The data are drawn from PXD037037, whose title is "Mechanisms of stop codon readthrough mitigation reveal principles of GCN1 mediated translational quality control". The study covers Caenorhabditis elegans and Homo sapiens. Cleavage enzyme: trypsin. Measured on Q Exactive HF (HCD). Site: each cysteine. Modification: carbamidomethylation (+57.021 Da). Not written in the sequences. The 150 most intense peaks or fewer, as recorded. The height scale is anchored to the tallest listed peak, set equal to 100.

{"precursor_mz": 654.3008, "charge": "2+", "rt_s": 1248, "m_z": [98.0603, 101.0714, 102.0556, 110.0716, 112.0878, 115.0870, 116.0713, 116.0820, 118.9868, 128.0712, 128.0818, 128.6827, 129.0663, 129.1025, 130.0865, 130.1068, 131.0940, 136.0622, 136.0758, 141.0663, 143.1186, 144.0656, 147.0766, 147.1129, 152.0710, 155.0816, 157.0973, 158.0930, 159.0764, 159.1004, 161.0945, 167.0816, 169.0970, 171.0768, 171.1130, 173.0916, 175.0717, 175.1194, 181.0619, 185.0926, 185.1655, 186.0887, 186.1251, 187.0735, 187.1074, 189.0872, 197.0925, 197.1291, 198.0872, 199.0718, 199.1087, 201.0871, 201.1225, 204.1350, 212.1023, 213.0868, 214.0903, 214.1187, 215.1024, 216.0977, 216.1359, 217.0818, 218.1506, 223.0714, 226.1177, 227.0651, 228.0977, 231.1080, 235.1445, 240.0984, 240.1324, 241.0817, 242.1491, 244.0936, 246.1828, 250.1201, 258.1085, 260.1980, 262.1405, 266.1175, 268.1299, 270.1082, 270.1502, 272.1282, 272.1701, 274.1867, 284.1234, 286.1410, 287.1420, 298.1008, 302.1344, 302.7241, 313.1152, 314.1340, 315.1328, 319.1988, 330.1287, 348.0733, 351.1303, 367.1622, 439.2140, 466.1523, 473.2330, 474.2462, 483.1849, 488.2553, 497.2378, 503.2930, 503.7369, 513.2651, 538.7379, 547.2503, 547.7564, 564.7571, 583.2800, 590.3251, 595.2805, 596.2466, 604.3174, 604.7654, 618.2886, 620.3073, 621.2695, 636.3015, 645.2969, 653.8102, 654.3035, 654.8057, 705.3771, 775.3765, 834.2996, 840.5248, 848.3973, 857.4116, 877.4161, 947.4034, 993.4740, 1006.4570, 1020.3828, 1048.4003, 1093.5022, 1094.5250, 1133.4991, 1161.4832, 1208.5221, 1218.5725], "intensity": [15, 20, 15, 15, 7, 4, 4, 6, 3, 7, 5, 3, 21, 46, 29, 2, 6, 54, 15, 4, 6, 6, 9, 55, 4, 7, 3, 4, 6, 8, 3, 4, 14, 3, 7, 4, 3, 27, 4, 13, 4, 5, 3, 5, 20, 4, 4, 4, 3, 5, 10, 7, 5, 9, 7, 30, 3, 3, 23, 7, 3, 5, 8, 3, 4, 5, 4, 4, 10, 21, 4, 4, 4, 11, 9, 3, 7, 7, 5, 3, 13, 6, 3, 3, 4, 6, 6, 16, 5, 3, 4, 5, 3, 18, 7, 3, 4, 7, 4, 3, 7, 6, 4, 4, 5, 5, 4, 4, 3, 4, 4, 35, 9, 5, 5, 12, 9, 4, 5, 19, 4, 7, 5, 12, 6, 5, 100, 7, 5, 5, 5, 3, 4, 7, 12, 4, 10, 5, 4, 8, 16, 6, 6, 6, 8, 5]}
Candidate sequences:
1) VDSEGDRCQ(+0.98)LK	0.99
Mods: deamidation on Q9
Molecular formula: C51H86N16O22S
Calculated monoisotopic mass: 1306.5823 Da
Intensity explained: 36%
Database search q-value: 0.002
Protein's organism: Caenorhabditis elegans
Observed mass: 1306.587 Da
Stretches of unproven order: G5-D6, R7-Q9
Annotated peaks: 147.1129 y(1), 260.1980 y(2), 705.3771 y(5), 877.4161 y(7), 439.2140 y(7)^2, 1006.4570 y(8), 503.7369 y(8)^2, 1093.5022 y(9), 547.2503 y(9)^2, 1208.5221 y(10), 604.7654 y(10)^2, 215.1024 b(2), 302.1344 b(3), 1048.4003 b(9), 1161.4832 b(10), 129.1025 y(1)-18, 130.0865 y(1)-17, 538.7379 y(9)-17^2, 596.2466 y(10)-17^2, 197.0925 b(2)-18, 284.1234 b(3)-18, 187.1074 a(2), 645.2969 parent-18^2, 654.3035 parent^2, 102.0556 immonium E, 112.0878 immonium R-17, 130.1068 y(1)-18 M+1, 547.7564 y(9)^2 M+1, 654.8057 parent^2 M+1